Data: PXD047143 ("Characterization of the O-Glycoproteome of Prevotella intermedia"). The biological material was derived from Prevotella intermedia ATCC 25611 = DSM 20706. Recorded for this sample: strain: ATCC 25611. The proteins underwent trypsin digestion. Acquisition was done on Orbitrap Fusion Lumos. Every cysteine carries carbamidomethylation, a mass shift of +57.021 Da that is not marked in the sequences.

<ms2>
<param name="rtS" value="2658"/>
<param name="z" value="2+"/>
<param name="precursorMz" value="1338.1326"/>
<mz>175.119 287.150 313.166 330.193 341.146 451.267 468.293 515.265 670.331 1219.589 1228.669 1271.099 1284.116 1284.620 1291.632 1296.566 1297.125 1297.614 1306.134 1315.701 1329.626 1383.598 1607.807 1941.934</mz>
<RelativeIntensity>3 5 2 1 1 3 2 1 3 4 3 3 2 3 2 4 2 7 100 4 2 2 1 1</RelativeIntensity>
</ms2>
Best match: [Delta:H(2)C(2)]-FRPNEGNYYESPVATASAYPLM[Oxidation]R
Estimated confidence: outside chance
Identified fragments:
ion	m/z
y1	175.119
b2	330.193
b5	670.331
b10	1296.566
b11	1383.598
y4-CH4SO	468.293
y4-NH3	515.265
y12-CH4SO	1228.669
y13-CH4SO	1315.701
y15-CH4SO	1607.807
y18-CH4SO	1941.934
b2-NH3	313.166
parent-CH4SO^2	1306.134
parent-NH3^2	1329.626